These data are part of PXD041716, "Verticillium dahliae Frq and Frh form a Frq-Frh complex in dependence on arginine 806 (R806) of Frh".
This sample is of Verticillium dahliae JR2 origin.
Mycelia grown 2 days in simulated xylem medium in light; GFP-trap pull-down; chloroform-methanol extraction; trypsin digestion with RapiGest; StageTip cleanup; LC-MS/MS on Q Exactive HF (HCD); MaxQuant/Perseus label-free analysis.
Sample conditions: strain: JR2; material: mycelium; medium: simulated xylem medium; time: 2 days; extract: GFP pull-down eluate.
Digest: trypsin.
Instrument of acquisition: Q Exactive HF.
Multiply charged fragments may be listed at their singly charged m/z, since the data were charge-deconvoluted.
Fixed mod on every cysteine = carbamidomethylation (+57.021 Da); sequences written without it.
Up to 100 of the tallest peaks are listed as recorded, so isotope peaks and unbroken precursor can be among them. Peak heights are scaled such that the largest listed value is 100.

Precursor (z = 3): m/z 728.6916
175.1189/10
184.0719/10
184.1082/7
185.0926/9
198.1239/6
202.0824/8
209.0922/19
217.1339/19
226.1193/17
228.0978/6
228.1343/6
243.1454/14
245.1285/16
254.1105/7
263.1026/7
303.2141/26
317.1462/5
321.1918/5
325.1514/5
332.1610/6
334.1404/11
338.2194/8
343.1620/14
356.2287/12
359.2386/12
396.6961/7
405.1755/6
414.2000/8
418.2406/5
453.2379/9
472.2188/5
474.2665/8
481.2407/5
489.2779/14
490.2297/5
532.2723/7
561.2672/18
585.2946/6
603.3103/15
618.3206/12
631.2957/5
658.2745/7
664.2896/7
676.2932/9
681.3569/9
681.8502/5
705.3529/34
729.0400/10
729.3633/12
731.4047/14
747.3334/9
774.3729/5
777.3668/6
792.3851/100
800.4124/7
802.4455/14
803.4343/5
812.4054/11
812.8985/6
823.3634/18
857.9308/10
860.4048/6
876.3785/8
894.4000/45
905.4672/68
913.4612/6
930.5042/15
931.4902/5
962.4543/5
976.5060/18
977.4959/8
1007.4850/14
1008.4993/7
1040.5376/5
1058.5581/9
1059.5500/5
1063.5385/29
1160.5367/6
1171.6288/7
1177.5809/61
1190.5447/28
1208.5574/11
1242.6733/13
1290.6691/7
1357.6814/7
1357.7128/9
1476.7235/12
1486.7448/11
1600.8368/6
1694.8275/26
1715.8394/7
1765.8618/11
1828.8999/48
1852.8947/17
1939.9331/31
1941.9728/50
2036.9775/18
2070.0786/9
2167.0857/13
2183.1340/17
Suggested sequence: FPSSAAFDAINSALSSEADRK
Estimated probability: 0.99
Also possible: none found
Calculated mass: 2183.0495 Da | Precursor mass error: +1.6 ppm | Intensity explained: 58% | Backbone bonds with an ion: 19 of 20 | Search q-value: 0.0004 | Source protein: SCP2 domain-containing protein (BJF96_g2721, A0A444S2U9) | Location: 8-28 | Species: Verticillium dahliae | Precursor neutral mass: 2183.053 Da | Residues the ladder does not order: R20-K21
Annotation:
| m/z | ion |
|---|---|
| 184.0719 | int NS-H2O |
| 185.0926 | int PS |
| 202.0824 | int NS |
| 217.1339 | a2+ |
| 228.1343 | int IN |
| 245.1285 | b2+ |
| 263.1026 | int FD |
| 303.2141 | y2+ |
| 317.1462 | int SSAA |
| 332.1610 | b3+ |
| 334.1404 | int AFD |
| 343.1620 | int PSSA |
| 396.6961 | y7++ |
| 405.1755 | int AAFD |
| 414.2000 | int DAIN |
| 418.2406 | y3+ |
| 453.2379 | y8++ |
| 472.2188 | b5-H2O+ |
| 489.2779 | y4+ |
| 490.2297 | b5+ |
| 532.2723 | y10++ |
| 561.2672 | b6+ |
| 618.3206 | y5+ |
| 681.3569 | y13++ |
| 705.3529 | y6+ |
| 774.3729 | y7-H2O+ |
| 792.3851 | y7+ |
| 812.4054 | y15++ |
| 823.3634 | b8+ |
| 894.4000 | b9+ |
| 905.4672 | y8+ |
| 976.5060 | y9+ |
| 1007.4850 | b10+ |
| 1063.5385 | y10+ |
| 1177.5809 | y11+ |
| 1190.5447 | b12-H2O+ |
| 1208.5574 | b12+ |
| 1290.6691 | y12+ |
| 1476.7235 | y14+ |
| 1694.8275 | y16+ |
| 1765.8618 | y17+ |
| 1852.8947 | y18+ |
| 1939.9331 | y19+ |
| 2036.9775 | y20+ |